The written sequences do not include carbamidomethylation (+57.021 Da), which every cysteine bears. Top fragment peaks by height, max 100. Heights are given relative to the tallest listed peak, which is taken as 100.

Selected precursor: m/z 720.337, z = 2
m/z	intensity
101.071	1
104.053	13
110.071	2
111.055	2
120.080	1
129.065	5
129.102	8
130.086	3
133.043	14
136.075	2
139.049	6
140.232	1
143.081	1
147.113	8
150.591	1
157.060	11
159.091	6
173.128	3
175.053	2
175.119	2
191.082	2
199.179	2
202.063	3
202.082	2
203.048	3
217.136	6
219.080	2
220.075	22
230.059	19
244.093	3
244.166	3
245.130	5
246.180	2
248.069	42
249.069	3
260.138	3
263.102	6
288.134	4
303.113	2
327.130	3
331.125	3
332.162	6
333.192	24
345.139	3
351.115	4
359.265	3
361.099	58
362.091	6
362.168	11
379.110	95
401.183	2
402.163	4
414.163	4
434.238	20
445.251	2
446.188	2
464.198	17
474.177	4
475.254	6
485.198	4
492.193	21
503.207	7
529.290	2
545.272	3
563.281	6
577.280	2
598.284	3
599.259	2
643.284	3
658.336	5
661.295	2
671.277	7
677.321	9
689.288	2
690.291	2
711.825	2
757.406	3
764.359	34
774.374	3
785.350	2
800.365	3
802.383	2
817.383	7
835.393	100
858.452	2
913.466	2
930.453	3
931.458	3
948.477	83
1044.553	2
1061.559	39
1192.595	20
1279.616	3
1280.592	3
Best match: CSMLIASNETWK, firm
Chemical formula: C61H98N16O20S2
Cleavages seen: 10 of 11
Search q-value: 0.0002
Fragment matches: imm(M) = 104.05 | y1-18 = 129.10 | y1-17 = 130.09 | a1 = 133.04 | y1 = 147.11 | imm(W) = 159.09 | internal-SM-28 = 191.08 | internal-SN = 202.08 | internal-ML-28 = 217.14 | internal-SM = 219.08 | a2 = 220.08 | b2-18 = 230.06 | internal-NE = 244.09 | internal-ML = 245.13 | b2 = 248.07 | internal-TW-28 = 260.14 | internal-TW = 288.13 | internal-NET-18 = 327.13 | internal-SNE = 331.13 | internal-SML = 332.16 | y2 = 333.19 | internal-NET = 345.14 | a3 = 351.12 | b3-18 = 361.10 | b3 = 379.11 | internal-ASNE = 402.16 | y3 = 434.24 | a4 = 464.20 | b4 = 492.19 | y4-18 = 545.27 | y4 = 563.28 | y5 = 677.32 | prec-17^2+ = 711.83 | y6 = 764.36 | y7-18 = 817.38 | y7 = 835.39 | y8-17 = 931.46 | y8 = 948.48 | y9 = 1061.56 | y10 = 1192.60

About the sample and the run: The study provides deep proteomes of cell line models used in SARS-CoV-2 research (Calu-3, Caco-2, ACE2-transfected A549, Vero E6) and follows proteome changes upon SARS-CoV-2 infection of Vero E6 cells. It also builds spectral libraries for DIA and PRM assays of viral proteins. Experimental condition: material: cells. Digestion enzyme: trypsin. MS/MS acquired on Orbitrap Fusion Lumos.